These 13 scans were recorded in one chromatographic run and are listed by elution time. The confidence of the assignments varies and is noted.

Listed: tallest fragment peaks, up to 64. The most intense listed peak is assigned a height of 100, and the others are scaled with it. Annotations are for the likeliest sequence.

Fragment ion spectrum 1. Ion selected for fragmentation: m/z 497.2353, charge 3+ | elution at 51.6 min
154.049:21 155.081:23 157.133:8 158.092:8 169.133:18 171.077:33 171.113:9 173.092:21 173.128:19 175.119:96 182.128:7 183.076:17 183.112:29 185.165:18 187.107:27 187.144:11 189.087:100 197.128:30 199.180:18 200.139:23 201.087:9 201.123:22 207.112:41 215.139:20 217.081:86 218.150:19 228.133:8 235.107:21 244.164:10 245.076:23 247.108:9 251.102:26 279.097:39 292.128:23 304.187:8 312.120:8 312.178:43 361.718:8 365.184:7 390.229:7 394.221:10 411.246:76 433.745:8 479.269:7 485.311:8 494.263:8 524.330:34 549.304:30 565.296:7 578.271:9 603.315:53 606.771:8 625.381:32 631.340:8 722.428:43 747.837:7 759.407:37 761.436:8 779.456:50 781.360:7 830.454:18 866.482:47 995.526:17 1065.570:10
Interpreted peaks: none made
Proposed peptide: no reliable match

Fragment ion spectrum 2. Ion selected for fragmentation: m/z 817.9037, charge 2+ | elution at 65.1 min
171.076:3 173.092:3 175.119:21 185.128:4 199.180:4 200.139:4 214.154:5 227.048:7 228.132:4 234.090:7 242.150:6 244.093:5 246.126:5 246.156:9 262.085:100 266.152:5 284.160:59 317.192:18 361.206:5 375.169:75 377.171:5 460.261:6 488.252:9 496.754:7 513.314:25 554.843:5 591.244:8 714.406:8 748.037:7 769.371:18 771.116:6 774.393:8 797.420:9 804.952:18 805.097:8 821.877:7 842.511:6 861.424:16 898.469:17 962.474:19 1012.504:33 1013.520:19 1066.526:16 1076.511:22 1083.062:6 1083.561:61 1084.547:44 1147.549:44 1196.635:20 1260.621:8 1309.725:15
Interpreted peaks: 175.119 y1, 242.150 VAA internal, 246.156 y2, 317.192 y3, 460.261 a4, 488.252 b4, 513.314 y5, 797.420 y8-CH4SO, 898.469 y9-CH4SO, 962.474 y9, 1076.511 y10, 1147.549 y11
Proposed peptide: TC[+71.0371]LVANTSNM[+15.9949]PVAAR 45%; alternatively TC[+71.0371]VLANTSNM[+15.9949]PVAAR 20%; alternatively anything else 35%
Two adjacent residues could be the other way round.

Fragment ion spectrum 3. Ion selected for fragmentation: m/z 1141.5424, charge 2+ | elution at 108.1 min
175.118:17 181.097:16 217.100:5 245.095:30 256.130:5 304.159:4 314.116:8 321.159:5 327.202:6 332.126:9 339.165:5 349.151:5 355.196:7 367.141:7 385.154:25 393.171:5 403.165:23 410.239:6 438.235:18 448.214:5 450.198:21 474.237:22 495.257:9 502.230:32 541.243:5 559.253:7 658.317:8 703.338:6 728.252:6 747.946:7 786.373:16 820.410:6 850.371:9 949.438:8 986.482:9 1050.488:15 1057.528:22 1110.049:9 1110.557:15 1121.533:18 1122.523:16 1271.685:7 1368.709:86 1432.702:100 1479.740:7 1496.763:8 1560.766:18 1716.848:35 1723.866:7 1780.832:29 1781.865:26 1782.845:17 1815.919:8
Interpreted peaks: 175.118 y1, 181.097 b2-CH4SO, 217.100 a2, 245.095 b2, 256.130 PSA internal, 304.159 y2, 314.116 b3-H2O, 332.126 b3, 339.165 b4-CH4SO, 349.151 GYQ internal, 355.196 PSAV internal, 385.154 b4-H2O, 403.165 b4, 438.235 b5-CH4SO, 474.237 a5, 495.257 b6-CH4SO, 502.230 b5, 541.243 b6-H2O, 559.253 b6, 658.317 b7-CH4SO, 786.373 b8-CH4SO, 820.410 y7, 850.371 b8, 949.438 y8, 986.482 y9-CH4SO, 1050.488 y9, 1057.528 y10-CH4SO, 1121.533 y10, 1368.709 y13-CH4SO, 1432.702 y13, 1496.763 y14-CH4SO, 1560.766 y14, 1716.848 y16-CH4SO, 1780.832 y16, 1815.919 y17-CH4SO
Proposed peptide: M[+15.9949]PSAVGYQPTLATEM[+15.9949]GALQER 35%; alternatively M[+15.9949]PSAVGYQPTLATEMGSLQER 35%; alternatively MP[+15.9949]SAVGYQPTLATEM[+15.9949]GALQER 5%; alternatively anything else 25%

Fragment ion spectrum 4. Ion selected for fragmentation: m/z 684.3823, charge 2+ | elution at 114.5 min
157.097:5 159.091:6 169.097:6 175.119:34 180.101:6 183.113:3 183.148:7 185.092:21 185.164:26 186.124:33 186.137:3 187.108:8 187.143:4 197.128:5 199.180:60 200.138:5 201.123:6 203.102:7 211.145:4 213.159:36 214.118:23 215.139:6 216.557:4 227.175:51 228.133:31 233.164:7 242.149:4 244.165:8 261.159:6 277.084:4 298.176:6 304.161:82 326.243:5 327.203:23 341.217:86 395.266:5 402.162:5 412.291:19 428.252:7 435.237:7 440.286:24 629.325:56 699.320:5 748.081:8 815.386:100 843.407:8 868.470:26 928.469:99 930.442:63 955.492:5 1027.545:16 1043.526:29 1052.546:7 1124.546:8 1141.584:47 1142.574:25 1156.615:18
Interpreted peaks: none made
Proposed peptide: unidentified

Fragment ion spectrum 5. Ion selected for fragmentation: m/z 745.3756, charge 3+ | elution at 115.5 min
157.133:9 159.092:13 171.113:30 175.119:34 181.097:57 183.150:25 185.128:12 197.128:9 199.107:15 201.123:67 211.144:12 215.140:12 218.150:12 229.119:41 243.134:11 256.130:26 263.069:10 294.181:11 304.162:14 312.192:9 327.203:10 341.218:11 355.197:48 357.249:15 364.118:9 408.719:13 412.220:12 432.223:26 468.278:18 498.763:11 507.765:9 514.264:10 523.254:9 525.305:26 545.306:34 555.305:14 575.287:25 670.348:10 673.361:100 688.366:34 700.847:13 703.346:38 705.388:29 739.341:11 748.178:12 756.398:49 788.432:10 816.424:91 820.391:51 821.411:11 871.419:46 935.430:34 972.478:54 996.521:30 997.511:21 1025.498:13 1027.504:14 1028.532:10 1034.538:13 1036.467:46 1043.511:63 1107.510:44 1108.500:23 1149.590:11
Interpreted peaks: none made
Proposed peptide: unassigned

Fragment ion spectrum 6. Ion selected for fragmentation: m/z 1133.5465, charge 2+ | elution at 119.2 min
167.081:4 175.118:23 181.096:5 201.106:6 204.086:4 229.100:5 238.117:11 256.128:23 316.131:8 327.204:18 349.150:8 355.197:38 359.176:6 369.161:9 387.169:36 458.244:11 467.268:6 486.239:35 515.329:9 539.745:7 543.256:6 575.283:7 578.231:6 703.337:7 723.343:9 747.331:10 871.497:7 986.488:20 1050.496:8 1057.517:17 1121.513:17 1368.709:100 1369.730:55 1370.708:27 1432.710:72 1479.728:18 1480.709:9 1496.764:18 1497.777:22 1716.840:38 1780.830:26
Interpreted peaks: 175.118 y1, 201.106 a2, 229.100 b2, 238.117 PSA-H2O internal, 256.128 PSA internal, 316.131 b3, 349.150 GYQ internal, 355.197 PSAV internal, 359.176 a4, 369.161 b4-H2O, 387.169 b4, 458.244 a5, 486.239 b5, 543.256 b6, 575.283 PSAVGY internal, 986.488 y9-CH4SO, 1050.496 y9, 1121.513 y10, 1368.709 y13-CH4SO, 1432.710 y13, 1496.764 y14-CH4SO, 1497.777 y14-CH4SO 13C, 1716.840 y16-CH4SO, 1780.830 y16
Proposed peptide: MPSAVGYQPTLATEM[+15.9949]GALQER 35%; alternatively MPSAVGYQPTLATEMGSLQER 30%; alternatively MPSAVGYQPTLATEM[+15.9949]GGLQE[+14.0157]R 10%; alternatively MPSAVGYQPTLATE[+14.0157]M[+15.9949]GGLQER 10%

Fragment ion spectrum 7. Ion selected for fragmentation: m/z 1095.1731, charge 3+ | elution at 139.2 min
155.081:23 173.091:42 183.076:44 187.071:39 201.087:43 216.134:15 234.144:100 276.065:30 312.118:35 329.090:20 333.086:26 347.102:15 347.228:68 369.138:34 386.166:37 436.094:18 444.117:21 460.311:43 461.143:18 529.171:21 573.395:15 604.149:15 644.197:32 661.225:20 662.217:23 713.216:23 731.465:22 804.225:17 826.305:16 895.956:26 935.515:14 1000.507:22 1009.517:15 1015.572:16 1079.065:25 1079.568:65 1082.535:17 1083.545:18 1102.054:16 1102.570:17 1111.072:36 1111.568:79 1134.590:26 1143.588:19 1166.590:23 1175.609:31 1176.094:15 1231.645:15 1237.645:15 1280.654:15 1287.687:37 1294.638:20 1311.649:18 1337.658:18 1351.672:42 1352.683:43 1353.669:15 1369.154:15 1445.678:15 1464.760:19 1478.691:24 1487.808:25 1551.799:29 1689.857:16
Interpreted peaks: 173.091 a2, 183.076 b2-H2O, 187.071 EG internal, 201.087 b2, 216.134 y2-H2O, 234.144 y2, 276.065 C[+57.0215]D internal, 312.118 b3-H2O, 329.090 EGC[+57.0215]-H2O internal, 333.086 GC[+57.0215]D internal, 347.102 EGC[+57.0215] internal, 347.228 y3, 369.138 b4-H2O, 436.094 C[+57.0215]DC[+57.0215] internal, 460.311 y4, 529.171 b5-H2O, 573.395 y5, 644.197 b6-H2O, 662.217 b6, 731.465 y7, 804.225 b7-H2O, 935.515 y9, 1000.507 y21-NH3(2+), 1015.572 y11-CH4SO, 1079.065 y23-CH4SO(2+), 1079.568 y11, 1102.054 y23-H2O(2+), 1102.570 y23-NH3(2+), 1111.072 y23(2+), 1111.568 y23(2+) 13C, 1166.590 y24-NH3(2+), 1231.645 y25(2+), 1237.645 y13, 1287.687 y15-CH4SO, 1311.649 y26(2+), 1351.672 y15, 1352.683 y15 13C, 1369.154 y27(2+), 1464.760 y16, 1487.808 y17-CH4SO, 1551.799 y17
Proposed peptide: EAEGC[+57.0215]DC[+57.0215]LQGFQVTHSLGGGTGSGM[+15.9949]GTLLISK 75%; alternatively anything else 25%

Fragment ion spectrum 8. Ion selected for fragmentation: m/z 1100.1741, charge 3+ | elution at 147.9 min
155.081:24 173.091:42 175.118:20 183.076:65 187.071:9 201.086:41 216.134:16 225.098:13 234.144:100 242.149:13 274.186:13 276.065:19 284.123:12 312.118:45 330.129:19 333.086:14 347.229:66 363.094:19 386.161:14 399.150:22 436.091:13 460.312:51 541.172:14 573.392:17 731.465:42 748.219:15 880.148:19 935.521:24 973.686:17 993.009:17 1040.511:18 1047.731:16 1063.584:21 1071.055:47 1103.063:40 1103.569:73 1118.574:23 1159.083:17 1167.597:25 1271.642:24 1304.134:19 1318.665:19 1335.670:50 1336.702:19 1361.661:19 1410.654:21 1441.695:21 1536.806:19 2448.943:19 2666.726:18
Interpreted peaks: 173.091 a2, 183.076 b2-H2O, 187.071 Q[+0.9840]G internal, 201.086 b2, 216.134 y2-H2O, 225.098 SH internal, 234.144 y2, 242.149 QI internal, 276.065 C[+57.0215]D internal, 312.118 b3-H2O, 330.129 b3, 347.229 y3, 363.094 SC[+57.0215]D internal, 399.150 b4-H2O, 460.312 y4, 573.392 y5, 731.465 y7, 935.521 y9, 1063.584 y11, 1103.063 y23(2+), 1103.569 y23(2+) 13C, 1159.083 y24-NH3(2+), 1167.597 y24(2+), 1304.134 y26(2+), 1318.665 y15-NH3, 1361.661 y27(2+)
Proposed peptide: EAESC[+57.0215]DC[+57.0215]LQ[+0.9840]GFQISHSLGGGTGAGM[+15.9949]GTLLISK 50%; alternatively EAESC[+57.0215]DC[+57.0215]LQGFQ[+0.9840]ISHSLGGGTGAGM[+15.9949]GTLLISK 30%; alternatively anything else 20%
Too few site-determining ions to place the modification firmly.

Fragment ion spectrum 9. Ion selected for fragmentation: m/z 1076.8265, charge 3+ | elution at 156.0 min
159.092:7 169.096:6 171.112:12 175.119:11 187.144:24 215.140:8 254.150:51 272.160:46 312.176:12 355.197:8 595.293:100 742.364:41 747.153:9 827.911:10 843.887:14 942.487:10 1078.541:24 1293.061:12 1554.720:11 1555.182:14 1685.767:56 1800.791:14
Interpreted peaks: 159.092 Imm-W, 169.096 PA internal, 171.112 b2, 175.119 y1, 187.144 IT-CO internal, 215.140 IT internal, 254.150 b3-H2O, 272.160 b3, 312.176 y2, 595.293 y5
Proposed peptide: GITITSAATTC[+57.0215]YWDPAETGC[+57.0215]GATVM[+15.9949]PGEHR at M+2 50%; alternatively anything else 50%

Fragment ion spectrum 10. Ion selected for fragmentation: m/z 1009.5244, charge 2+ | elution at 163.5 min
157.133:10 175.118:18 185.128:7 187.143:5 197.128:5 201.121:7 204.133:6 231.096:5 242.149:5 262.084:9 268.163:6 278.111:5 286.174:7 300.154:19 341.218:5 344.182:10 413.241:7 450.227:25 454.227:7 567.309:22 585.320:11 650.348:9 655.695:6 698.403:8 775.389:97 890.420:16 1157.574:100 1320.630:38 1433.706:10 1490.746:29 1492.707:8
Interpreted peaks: 157.133 a2, 175.118 y1, 185.128 b2, 231.096 TE internal, 268.163 b3-H2O, 286.174 b3, 300.154 ELG internal, 344.182 ITE internal, 450.227 y4, 567.309 b6-H2O, 585.320 b6, 698.403 b7, 775.389 y7, 890.420 y8, 1157.574 y11, 1320.630 y12, 1433.706 y13, 1490.746 y14
Proposed peptide: AITELGIYPAVDPLDSTSR 75%; alternatively anything else 25%

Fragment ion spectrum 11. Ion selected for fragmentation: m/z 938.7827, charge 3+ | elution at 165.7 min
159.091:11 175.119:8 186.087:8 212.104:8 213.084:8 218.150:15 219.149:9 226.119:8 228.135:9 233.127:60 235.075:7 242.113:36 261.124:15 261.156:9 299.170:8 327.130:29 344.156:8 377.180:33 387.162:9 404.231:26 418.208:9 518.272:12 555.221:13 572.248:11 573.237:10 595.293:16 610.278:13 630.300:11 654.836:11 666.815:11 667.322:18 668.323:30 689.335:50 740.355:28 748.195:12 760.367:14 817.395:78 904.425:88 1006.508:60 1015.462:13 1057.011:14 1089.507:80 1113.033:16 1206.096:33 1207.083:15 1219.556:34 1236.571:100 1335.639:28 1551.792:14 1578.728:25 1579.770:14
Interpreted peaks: 159.091 Imm-W, 186.087 GQ internal, 218.150 y2, 233.127 PY-CO internal, 242.113 b3, 261.124 PY internal, 299.170 GQI internal, 327.130 PDN internal, 344.156 QSGA internal, 387.162 b4-H2O, 404.231 y3, 518.272 y4, 572.248 b6-H2O, 573.237 b6-NH3, 610.278 y12-NH3(2+), 666.815 b12(2+), 667.322 b12(2+) 13C, 668.323 y13(2+), 689.335 y6, 740.355 b13(2+), 760.367 y7, 817.395 y8, 904.425 y9, 1006.508 b9, 1015.462 y10-NH3, 1089.507 y11, 1113.033 y20(2+), 1219.556 y12-NH3, 1236.571 y12, 1335.639 y13, 1578.728 y15-H2O
Proposed peptide: SGPYGQIFRPDNFVFGQSGAGNNWAK 85%; alternatively anything else 15%
Modified residues: none | Share of listed intensity explained: 78%

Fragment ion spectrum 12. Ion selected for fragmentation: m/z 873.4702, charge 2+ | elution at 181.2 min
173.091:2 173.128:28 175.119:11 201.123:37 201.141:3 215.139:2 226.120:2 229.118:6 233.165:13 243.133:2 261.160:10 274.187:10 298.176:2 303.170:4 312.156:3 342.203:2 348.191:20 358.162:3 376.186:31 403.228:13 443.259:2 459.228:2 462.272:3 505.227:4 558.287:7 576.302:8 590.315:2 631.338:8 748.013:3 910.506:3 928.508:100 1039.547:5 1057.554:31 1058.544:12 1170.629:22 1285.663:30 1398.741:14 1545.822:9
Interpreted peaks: none made
Proposed peptide: unassigned

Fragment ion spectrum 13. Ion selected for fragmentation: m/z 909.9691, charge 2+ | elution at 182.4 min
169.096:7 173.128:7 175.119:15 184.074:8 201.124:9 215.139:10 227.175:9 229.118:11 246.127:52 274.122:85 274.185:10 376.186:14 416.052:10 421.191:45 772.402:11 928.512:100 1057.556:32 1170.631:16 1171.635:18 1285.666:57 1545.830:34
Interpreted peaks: none made
Proposed peptide: unknown

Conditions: Shipboard incubation experiments with natural coastal Antarctic phytoplankton communities tested whether zinc, iron and vitamin B12 limit growth. Seawater was amended with iron, zinc, B12, combinations, or the iron chelator desferrioxamine B, and the biomass was analysed by metaproteomics to detect zinc and iron stress proteins. Biomass on GFF filters; SDS extraction with 95 °C heating, reduction, alkylation, trypsin digestion; 2 µg injected on UltiMate 3000 RSLCnano with online two-dimensional active modulation, Orbitrap Fusion DDA, 240 min; some runs repeated with high AGC target. Sample conditions: organism: marine phytoplankton community (marine metagenome); material: seawater particulate biomass on GFF filter; setting: coastal Antarctic surface ocean, shipboard incubation; treatment: unamended control. Digest: trypsin. These spectra were measured on Orbitrap Fusion.